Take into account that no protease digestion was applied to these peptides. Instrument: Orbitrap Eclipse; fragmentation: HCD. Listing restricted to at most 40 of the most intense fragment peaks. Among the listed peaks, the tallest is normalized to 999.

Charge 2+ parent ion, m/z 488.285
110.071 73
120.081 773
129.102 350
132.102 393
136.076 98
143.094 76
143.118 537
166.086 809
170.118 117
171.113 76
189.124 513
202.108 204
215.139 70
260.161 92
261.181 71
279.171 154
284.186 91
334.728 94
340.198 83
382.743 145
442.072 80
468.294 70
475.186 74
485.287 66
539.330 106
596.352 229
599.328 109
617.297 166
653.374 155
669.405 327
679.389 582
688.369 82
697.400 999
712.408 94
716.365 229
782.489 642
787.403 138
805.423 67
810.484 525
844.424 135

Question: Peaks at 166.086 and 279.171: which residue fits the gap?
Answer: The observed gap, 113.085, agrees with the residue mass of leucine or isoleucine (L/I), 113.084.

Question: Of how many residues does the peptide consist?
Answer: 9 residues in total.

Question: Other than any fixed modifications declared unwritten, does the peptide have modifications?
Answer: Negative.

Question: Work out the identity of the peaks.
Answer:
y1 +F	166.086
y2 +L	279.171
b4	468.294
b5 +A	539.330
b6 +G	596.352
b7 +T	697.400
b8 +L	810.484
b7-H2O	679.389
b7-H2O(2+)	340.198
a7	669.405
a8	782.489
LT internal	215.139
imm(F)	120.081

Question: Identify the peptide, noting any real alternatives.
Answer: RPLTAGTLF [very high]

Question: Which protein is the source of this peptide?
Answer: Unconventional myosin-Ig (MYO1G, B0I1T2), residues 572 to 580.

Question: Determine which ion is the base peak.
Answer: m/z 697.400, ion b7, the first 7 residues (RPLTAGT), charge 1+.